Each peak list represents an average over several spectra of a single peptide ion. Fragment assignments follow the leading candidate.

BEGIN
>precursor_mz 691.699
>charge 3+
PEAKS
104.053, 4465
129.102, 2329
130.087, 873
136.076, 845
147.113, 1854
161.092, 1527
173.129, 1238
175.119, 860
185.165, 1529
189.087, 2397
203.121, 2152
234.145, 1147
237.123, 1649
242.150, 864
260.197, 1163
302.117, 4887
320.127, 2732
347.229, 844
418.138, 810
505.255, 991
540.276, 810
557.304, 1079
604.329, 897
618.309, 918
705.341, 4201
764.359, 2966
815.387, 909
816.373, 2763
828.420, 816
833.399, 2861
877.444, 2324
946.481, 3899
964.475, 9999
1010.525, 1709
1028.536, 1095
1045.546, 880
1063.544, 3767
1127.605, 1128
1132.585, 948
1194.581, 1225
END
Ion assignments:
147.113	y1
260.197	y2
618.309	y5
705.341	y6
833.399	y7
946.481	y8
1045.546	y9
1132.585	y10
557.304	b5
828.420	b8
1028.536	b10
1127.605	b11
129.102	y1-H2O
130.087	y1-NH3
815.387	y7-H2O
816.373	y7-NH3
540.276	b5-NH3
1010.525	b10-H2O
Likeliest peptide: SKNINPSSLSVLQSNDELK
Confidence in the match: 99%
Modifications: none
Share of listed intensity explained: 38%
Backbone bonds with an ion: 10 of 18
Residues the ladder does not order: S1-N5, P6-S8, N15-E17

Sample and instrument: The sample originates from Escherichia coli. Fragmentation mode: HCD.